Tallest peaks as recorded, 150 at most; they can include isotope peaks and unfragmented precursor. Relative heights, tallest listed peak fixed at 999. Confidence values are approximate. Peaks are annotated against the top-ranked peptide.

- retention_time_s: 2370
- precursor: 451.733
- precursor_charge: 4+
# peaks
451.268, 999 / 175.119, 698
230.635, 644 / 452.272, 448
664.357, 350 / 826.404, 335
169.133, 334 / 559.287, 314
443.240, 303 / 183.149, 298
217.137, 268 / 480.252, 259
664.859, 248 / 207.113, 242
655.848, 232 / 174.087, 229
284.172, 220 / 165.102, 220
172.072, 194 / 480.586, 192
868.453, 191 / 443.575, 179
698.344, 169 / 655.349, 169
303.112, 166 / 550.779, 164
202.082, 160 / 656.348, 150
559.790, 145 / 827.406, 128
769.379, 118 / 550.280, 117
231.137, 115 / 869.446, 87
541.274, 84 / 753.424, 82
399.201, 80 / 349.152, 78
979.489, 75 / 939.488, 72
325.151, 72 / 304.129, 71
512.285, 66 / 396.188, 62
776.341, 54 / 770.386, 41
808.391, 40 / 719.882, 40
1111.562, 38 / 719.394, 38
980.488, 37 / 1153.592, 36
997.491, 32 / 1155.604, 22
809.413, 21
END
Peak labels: 175.12 y1 +R | 230.64 y3++ +ER | 480.25 y7++ | 559.29 y9++ +SA | 664.36 y11++ +PI | 443.24 y11+++ | 202.08 b2 +NS | 349.15 b3 +F | 550.28 y9-H2O++ | 550.78 y9-NH3++ | 655.35 y11-H2O++ | 655.85 y11-NH3++ | 719.88 y12-NH3++ | 174.09 a2 | 231.14 y3++ M+1 | 443.58 y11+++ M+1 | 559.79 y9++ M+1 | 656.35 y11-NH3++ M+1 | 664.86 y11++ M+1
Putative IDs:
* NSFQPISALRDDERR, 99%
Modified residues: none
Formula: C75H122N26O26
Intensity explained: 45%
Bonds covered: 7 of 14
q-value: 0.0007
Protein: RNA-binding protein 10 (Rbm10, Q99KG3)
Residues: 671-685
Species: Mus musculus
Order not shown by the fragments: N1-S2, P5-I6, S7-A8, L9-D12, E13-R14
Probably mixed in: IMGNLGAADIDHK [z=3] - 284.17 y2 | 399.20 y3 | 512.29 y4 | 698.34 y6 | 769.38 y7 | 826.40 y8 | 939.49 y9

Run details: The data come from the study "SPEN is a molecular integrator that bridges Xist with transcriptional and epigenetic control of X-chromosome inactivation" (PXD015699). This one is from Mus musculus. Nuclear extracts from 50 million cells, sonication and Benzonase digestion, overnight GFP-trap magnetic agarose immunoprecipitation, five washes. Sample details: material: nuclear extract; extract: GFP-trap immunoprecipitate. Enzyme used for proteolysis: trypsin. For these measurements the instrument was Q Exactive HF-X and fragmentation was done by HCD.